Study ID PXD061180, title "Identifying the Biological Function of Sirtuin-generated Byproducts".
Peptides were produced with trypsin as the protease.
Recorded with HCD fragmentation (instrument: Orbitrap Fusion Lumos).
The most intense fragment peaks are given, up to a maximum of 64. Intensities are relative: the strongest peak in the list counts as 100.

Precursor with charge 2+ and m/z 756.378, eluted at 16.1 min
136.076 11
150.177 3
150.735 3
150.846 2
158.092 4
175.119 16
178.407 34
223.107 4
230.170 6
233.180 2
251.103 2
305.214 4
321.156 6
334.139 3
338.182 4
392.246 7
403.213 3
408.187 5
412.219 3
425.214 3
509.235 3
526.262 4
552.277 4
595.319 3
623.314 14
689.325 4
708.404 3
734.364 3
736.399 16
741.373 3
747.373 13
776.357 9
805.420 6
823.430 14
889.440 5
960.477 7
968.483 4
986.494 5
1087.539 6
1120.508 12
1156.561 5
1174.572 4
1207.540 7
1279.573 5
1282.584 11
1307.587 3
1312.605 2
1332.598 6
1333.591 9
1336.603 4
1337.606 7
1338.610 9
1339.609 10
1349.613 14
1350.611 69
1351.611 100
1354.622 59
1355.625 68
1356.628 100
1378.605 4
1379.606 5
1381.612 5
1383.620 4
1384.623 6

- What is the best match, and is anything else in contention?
  (tmtpro)-SC(cam)AISYTSYR
Match confidence: very high, 99%
Not ruled out: n/a

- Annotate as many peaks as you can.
  y1+ (175.119), y2+ (338.182), y3+ (425.214), y4+ (526.262), y5+ (689.325), y6+ (776.357), y7+ (889.440), y8+ (960.477), y9+ (1120.508), b1+ (392.246), b2+ (552.277), b3+ (623.314), b4+ (736.399), b5+ (823.430), b6+ (986.494), b7+ (1087.539), b8+ (1174.572), y1-NH3+ (158.092), y2-NH3+ (321.156), y3-NH3+ (408.187), y4-NH3+ (509.235), b5-H2O+ (805.420), b6-H2O+ (968.483), b8-H2O+ (1156.561), a3+ (595.319), a4+ (708.404), prec-H2O++ (747.373), Imm-Y (136.076), intact tag (305.214)

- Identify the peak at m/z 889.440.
  The identity of the m/z 889.440 peak is y7+: the last 7 residues (ISYTSYR), charge 1+.

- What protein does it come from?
  Lanosterol synthase (LSS, P48449), residues 699 to 708.